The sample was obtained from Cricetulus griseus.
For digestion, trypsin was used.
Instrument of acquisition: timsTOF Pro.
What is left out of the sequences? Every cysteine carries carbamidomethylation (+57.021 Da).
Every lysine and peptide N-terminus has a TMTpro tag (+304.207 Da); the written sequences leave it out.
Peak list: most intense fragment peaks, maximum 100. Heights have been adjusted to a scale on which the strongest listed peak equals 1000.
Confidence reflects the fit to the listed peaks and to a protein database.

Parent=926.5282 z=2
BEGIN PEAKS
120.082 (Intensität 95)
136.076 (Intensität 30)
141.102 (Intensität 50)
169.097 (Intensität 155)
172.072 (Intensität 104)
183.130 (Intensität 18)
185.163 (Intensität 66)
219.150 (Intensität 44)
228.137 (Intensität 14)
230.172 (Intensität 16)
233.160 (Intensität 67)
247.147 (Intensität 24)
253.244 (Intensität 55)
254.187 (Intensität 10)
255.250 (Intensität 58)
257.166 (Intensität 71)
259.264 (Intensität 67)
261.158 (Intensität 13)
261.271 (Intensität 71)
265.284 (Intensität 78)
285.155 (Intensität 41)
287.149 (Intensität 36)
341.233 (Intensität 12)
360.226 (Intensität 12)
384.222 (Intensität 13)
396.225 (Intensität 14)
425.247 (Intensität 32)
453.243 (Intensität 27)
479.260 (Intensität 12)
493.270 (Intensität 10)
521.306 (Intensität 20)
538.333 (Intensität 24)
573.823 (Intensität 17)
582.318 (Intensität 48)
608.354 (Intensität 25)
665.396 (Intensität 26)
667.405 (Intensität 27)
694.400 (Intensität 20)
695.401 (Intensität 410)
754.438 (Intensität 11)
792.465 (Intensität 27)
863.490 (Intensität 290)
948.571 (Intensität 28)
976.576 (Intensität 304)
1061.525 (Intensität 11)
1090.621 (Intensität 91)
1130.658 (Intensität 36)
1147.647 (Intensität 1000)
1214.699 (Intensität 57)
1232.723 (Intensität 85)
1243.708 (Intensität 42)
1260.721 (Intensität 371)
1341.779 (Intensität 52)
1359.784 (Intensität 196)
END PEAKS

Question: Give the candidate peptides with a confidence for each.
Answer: NYLPAINGIVFLVD
Est. probability: 99%

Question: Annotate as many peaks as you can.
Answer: y4 (493.270), b2 (582.318), b3 (695.401), b4 (792.465), b5 (863.490), b6 (976.576), b7 (1090.621), b8 (1147.647), b9 (1260.721), b10 (1359.784), b9-NH3 (1243.708), b10-H2O (1341.779), a3 (667.405), a9 (1232.723), PA-CO internal (141.102), PA internal (169.097), NG internal (172.072), FL internal (261.158), ING internal (285.155), IVF internal (360.226), NGIV internal (384.222), PAIN internal (396.225), PAING internal (453.243), imm(F) (120.082), imm(Y) (136.076)

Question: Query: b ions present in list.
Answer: b2, b3, b4, b5, b6, b7, b8, b9 and b10.

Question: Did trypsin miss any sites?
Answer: Missed cleavages: none.